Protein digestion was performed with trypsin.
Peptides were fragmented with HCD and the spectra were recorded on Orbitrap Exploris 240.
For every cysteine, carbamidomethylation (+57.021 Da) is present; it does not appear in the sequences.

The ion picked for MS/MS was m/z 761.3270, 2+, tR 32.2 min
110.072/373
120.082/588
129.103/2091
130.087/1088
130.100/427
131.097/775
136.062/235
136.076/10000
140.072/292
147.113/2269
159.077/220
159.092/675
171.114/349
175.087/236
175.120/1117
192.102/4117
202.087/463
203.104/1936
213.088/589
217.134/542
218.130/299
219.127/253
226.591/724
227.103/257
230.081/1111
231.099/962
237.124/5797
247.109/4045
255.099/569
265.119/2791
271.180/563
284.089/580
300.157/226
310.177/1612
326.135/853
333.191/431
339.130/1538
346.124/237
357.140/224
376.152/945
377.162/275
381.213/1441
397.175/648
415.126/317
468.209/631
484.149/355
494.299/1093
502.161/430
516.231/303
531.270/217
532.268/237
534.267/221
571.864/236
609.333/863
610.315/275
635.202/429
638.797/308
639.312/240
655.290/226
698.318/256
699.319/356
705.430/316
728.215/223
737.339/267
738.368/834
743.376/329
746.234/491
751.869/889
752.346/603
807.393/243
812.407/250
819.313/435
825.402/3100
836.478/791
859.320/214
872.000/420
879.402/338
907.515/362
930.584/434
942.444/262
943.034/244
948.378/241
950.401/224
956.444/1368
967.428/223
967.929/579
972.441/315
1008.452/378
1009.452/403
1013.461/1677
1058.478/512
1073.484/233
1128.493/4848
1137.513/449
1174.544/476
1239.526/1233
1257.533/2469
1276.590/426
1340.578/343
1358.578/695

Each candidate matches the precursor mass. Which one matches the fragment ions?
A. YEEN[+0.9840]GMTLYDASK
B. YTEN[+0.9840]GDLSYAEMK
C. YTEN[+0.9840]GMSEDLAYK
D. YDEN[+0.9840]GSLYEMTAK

C, namely YTEN[+0.9840]GMSEDLAYK.

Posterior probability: 99%
Annotated peaks: y1 at 147.113 | y2 at 310.177 | y3 at 381.213 | y4 at 494.299 | y5 at 609.333 | y6 at 738.368 | y7 at 825.402 | y8 at 956.444 | y9 at 1013.461 | y10 at 1128.493 | y11 at 1257.533 | y12 at 1358.578 | b2 at 265.119 | y1-H2O at 129.103 | y1-NH3 at 130.087 | y7-H2O at 807.393 | y11-H2O at 1239.526 | y12-H2O at 1340.578 | b2-H2O at 247.109 | b3-H2O at 376.152 | a2 at 237.124 | TE-CO internal at 203.104 | TE-H2O internal at 213.088 | TE internal at 231.099 | DLA internal at 300.157 | TEN[+0.9840] internal at 346.124 | imm Y at 136.076